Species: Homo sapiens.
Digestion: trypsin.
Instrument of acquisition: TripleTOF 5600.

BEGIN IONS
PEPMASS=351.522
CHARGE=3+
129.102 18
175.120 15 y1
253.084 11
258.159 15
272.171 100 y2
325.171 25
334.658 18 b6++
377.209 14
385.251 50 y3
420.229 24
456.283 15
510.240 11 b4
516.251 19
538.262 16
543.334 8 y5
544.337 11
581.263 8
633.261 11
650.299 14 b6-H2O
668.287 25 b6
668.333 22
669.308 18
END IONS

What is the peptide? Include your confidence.
#1 KHEDSAIPR, 95%

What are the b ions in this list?
b4 and b6.